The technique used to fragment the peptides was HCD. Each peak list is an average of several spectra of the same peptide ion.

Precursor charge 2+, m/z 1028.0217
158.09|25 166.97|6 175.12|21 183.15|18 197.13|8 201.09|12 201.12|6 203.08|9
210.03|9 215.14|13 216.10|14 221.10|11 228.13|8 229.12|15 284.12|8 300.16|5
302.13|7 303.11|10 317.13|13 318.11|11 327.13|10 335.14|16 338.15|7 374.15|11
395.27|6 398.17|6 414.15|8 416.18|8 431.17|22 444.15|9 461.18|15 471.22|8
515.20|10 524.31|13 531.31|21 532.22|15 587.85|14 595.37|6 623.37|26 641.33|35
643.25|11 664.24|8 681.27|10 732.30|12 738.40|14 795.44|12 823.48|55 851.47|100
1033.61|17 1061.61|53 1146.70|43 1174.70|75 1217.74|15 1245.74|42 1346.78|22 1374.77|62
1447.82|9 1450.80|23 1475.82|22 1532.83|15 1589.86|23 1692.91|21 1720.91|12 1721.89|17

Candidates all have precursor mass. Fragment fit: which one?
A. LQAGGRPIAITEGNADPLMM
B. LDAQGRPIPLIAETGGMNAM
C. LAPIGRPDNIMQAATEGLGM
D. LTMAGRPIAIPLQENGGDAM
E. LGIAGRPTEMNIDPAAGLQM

Result: B, LDAQGRPIPLIAETGGMNAM.

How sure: 99%
Peaks accounted for: int AE (201.09); a2 (201.12); y2-H2O (203.08); int TGG (216.10); y2 (221.10); b2 (229.12); int AET-H2O (284.12); b3 (300.16); int AET (302.13); int GMN (303.11); y3-H2O (317.13); y3-NH3 (318.11); y3 (335.14); int GMNA (374.15); int PLIA (395.27); int PLIAE (524.31); b10(2+) (531.31); b11(2+) (587.85); b12(2+) (623.37); b6 (641.33); y7-NH3 (664.24); y7 (681.27); b7 (738.40); b16(2+) (795.44); a8 (823.48); b8 (851.47); a10 (1033.61); b10 (1061.61); a11 (1146.70); b11 (1174.70); a12 (1217.74); b12 (1245.74); a13 (1346.78); b13 (1374.77); a14 (1447.82); b14 (1475.82); b15 (1532.83); b16 (1589.86); a17 (1692.91); b17 (1720.91); b17 13C (1721.89)